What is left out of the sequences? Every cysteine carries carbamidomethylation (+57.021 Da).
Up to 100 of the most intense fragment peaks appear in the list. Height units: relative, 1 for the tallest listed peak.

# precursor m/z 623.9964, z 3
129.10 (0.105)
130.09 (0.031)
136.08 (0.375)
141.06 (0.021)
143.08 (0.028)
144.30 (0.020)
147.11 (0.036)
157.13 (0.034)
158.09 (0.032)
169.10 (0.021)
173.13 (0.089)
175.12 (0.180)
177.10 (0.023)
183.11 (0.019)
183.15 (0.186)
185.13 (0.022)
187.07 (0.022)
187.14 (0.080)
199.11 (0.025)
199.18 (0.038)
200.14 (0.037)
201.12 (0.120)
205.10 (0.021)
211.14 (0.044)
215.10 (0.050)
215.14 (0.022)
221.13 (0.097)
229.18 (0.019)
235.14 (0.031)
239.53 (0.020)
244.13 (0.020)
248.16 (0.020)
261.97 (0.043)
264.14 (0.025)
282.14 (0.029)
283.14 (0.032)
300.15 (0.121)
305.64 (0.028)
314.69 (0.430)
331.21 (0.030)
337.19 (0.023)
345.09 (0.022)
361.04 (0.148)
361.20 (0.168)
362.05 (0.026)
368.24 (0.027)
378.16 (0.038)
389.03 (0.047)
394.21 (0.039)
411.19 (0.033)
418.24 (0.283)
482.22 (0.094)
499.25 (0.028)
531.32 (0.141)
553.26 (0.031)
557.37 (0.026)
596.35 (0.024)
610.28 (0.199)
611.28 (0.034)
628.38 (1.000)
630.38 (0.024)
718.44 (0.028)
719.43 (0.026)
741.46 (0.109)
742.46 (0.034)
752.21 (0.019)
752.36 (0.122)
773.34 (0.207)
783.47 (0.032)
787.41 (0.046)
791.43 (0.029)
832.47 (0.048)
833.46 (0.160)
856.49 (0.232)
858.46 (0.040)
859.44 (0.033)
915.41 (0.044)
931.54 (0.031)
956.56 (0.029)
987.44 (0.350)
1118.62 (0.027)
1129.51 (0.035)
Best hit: AAPPSEAQYVDIPISGVR (confident)
Modifications: none; Theoretical neutral mass: 1868.9632 Da; Intensity explained: 60%; Cleavages seen: 12 of 17; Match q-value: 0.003; Protein: Acetyltransferase component of pyruvate dehydrogenase complex (TRIADDRAFT_50632, B3S488); Location: 172-189; Neutral mass: 1868.967 Da; Specificity: one end was not made by the enzyme
Fragment matches: 628.38 -> y(6) | 314.69 -> y(6) 2+ | 136.08 -> immonium Y | 418.24 -> y(4) | 856.49 -> y(8) | 610.28 -> PPSEAQ internal | 183.15 -> IP-CO internal | 175.12 -> y(1) | 531.32 -> y(5) | 752.36 -> b(8) | 201.12 -> IS internal | 741.46 -> y(7) | 482.22 -> PPSEA internal | 173.13 -> IS-CO internal | 215.10 -> VD internal | 211.14 -> IP internal | 915.41 -> b(9) | 378.16 -> YVD internal | 1129.51 -> b(11) | 411.19 -> PPSE internal | 158.09 -> y(1)-NH3 | 553.26 -> b(6) | 331.21 -> y(3) | 282.14 -> PPS internal | 143.08 -> b(2) | 1118.62 -> y(10) | 337.19 -> b(4) | 169.10 -> AP internal | 244.13 -> SGV internal | 183.11 -> IS-H2O internal

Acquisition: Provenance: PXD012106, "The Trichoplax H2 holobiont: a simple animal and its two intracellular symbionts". Species: Trichoplax sp. H2. Conditions of this sample: material: whole animals. Proteins were cut into peptides with trypsin. Spectra were recorded on Q Exactive using HCD fragmentation.